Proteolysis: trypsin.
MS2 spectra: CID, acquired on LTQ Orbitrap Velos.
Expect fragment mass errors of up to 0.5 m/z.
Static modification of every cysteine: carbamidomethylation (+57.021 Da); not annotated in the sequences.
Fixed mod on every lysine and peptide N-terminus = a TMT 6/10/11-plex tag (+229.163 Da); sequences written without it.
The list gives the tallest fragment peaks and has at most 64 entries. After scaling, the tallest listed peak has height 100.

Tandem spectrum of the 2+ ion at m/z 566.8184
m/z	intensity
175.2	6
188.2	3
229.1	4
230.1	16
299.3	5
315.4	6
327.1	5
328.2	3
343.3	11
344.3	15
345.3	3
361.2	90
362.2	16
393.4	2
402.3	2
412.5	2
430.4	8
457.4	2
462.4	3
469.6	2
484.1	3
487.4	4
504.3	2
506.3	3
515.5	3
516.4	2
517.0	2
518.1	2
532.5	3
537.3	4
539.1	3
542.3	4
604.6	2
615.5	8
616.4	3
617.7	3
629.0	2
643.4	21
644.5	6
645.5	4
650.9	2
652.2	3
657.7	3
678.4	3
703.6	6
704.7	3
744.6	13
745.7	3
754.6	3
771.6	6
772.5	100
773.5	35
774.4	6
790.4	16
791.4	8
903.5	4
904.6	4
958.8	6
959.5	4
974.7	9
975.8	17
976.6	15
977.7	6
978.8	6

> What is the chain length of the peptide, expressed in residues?
It has 8 residues.

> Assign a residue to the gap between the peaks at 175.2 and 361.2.
Gap of 186.0 observed, consistent with residue mass 186.1 for tryptophan (W).

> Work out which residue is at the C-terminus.
R (arginine).

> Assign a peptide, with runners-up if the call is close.
1) LSGGVEWR	95%

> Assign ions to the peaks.
y1	175.2
a1	315.4
b1	343.3
y2-NH3	344.3
y2	361.2
y2 isotope	362.2
a2	402.3
b2-H2O	412.5
b2	430.4
b3	487.4
a5	615.5
b5	643.4
b5 isotope	644.5
a6	744.6
b6-H2O	754.6
b6	772.5
b6 isotope	773.5
y7	790.4
y7 isotope	791.4

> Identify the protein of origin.
EIF3d (PECAL_5P15870, A0A8J2SUE1), residues 441 to 448.